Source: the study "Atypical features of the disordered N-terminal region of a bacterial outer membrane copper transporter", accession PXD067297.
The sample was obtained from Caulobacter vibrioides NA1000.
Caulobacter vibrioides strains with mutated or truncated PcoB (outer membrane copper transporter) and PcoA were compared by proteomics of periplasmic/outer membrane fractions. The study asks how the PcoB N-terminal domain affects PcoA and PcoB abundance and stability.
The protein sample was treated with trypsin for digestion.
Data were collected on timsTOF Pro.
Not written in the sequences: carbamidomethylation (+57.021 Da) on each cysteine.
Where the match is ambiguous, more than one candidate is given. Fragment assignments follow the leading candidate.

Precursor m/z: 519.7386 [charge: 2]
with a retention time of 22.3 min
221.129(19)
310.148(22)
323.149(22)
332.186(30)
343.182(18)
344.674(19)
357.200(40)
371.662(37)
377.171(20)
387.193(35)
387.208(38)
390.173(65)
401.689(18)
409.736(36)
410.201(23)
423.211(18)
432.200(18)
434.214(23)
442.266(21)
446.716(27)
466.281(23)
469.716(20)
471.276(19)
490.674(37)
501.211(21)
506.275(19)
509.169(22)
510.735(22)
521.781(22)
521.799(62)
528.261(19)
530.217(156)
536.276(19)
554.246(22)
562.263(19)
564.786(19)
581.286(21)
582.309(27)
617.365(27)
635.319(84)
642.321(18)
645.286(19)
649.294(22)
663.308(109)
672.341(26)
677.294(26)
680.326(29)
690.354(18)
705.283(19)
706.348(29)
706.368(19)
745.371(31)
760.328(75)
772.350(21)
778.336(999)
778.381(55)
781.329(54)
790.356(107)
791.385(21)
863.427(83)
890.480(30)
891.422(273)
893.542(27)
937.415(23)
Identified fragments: 221.129 [a2], 323.149 [b5-H2O^2+], 387.208 [b3-H2O], 510.735 [p-H2O^2+], 530.217 [int. REED], 562.263 [int. FREE], 663.308 [b5], 760.328 [b6-H2O], 772.350 [y6-H2O], 778.336 [b6], 790.356 [y6], 863.427 [a7], 891.422 [b7], 937.415 [y7]
Possible sequences:
* TFREEDLE (prob. 99%)
Modified residues: none; Elemental formula: C44H67N11O18; Theoretical neutral mass: 1037.4666 Da; Explained intensity: 58%; Specificity: one end was not made by the enzyme; Order taken from the database: R3-E5